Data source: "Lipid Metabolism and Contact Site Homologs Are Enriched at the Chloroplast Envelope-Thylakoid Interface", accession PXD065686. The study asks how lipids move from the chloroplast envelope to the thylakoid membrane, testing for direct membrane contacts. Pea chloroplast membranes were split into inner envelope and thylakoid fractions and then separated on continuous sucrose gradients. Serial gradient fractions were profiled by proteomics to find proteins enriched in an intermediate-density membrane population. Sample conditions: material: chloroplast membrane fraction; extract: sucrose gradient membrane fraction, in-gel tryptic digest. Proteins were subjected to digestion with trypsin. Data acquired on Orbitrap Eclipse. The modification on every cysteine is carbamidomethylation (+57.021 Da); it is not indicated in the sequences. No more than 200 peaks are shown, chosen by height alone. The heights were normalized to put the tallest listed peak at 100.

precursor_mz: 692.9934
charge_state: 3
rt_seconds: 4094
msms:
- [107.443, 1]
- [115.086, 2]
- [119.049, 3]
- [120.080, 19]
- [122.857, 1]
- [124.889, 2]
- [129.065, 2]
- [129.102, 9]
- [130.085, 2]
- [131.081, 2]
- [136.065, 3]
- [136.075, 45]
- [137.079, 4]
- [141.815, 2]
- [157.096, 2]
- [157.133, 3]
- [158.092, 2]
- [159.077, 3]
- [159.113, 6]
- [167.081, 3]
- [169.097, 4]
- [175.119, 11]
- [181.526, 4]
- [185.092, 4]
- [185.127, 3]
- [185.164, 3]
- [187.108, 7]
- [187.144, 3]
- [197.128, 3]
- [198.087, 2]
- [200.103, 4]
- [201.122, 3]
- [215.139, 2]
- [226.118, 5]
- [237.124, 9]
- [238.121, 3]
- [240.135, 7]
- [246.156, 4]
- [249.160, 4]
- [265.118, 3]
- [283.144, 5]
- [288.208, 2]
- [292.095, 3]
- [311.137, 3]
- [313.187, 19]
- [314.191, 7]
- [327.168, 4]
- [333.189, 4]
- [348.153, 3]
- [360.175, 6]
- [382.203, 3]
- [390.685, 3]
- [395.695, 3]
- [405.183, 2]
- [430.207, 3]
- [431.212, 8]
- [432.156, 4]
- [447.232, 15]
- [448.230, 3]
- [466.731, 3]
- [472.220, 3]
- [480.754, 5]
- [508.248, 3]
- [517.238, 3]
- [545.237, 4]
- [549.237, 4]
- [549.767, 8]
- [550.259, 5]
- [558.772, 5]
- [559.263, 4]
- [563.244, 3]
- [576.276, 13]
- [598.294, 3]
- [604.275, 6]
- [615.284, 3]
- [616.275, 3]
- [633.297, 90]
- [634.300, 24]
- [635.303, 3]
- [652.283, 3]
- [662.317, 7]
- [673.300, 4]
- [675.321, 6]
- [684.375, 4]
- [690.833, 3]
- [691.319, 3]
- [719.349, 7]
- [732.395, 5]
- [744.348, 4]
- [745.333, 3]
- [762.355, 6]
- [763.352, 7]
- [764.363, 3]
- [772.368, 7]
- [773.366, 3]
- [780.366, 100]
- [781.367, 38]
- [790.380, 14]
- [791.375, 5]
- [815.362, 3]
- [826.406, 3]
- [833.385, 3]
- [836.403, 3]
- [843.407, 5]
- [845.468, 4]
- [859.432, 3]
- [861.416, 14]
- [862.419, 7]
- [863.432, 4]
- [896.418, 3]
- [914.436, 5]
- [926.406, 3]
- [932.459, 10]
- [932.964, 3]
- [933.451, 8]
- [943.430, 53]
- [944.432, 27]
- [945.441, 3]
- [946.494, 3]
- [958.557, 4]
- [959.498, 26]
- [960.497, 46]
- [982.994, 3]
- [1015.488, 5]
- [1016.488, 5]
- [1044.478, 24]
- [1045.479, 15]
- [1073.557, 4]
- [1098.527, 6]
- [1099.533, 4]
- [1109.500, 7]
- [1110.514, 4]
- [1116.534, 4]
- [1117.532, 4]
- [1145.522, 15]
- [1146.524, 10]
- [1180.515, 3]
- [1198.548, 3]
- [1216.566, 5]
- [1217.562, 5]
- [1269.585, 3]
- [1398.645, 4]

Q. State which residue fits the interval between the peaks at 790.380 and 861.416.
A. The distance between the peaks is 71.036, which fits the residue mass of alanine (A), 71.037.

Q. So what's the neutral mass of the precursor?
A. Neutral mass: 2075.958 Da; formula: (m/z − 1.00728) × 3.

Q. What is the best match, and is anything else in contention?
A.
- VSASGM[Oxidation]IGAAATTYFGENSAR - 0.99

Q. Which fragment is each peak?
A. y1 = 175.119, y2 = 246.156, y3 = 333.189, y4 = 447.232, y5 = 576.276, y6 = 633.297, y7 = 780.366, y7++ = 390.685, y8 = 943.430, y8++ = 472.220, y9 = 1044.478, y10 = 1145.522, y11 = 1216.566, b2 = 187.108, b6 = 549.237, b7 = 662.317, b8 = 719.349, b9 = 790.380, b10 = 861.416, b11 = 932.459, y1-NH3 = 158.092, y4-NH3 = 430.207, y6-H2O = 615.284, y6-NH3 = 616.275, y7-H2O = 762.355, y8-NH3 = 926.406, y11-H2O = 1198.548, y12-H2O = 1269.585, y14-NH3 = 1398.645, b2-H2O = 169.097, b3-H2O = 240.135, b4-H2O = 327.168, b9-H2O = 772.368, b10-H2O = 843.407, b11-H2O = 914.436, b12-H2O = 1015.488, b13-H2O = 1116.534, a2 = 159.113, int. GA = 129.065, int. SA-CO = 131.081, int. SA = 159.077, int. GAA = 200.103, int. TY-CO = 237.124, int. TY = 265.118, int. YF-CO = 283.144, int. SGM[Oxidation] = 292.095, int. YF = 311.137, int. IGAA = 313.187, int. SGM[Oxidation]I = 405.183, imm. F = 120.080, imm. Y = 136.075, imm. Y iso1 = 137.079, int. IGAA iso1 = 314.191, y6 iso1 = 634.300, y6 iso2 = 635.303, b9-H2O iso1 = 773.366, y7 iso1 = 781.367, b10 iso1 = 862.419, y8 iso1 = 944.432, y8 iso2 = 945.441, b12-H2O iso1 = 1016.488, y9 iso1 = 1045.479, b13-H2O iso1 = 1117.532, y10 iso1 = 1146.524, y11 iso1 = 1217.562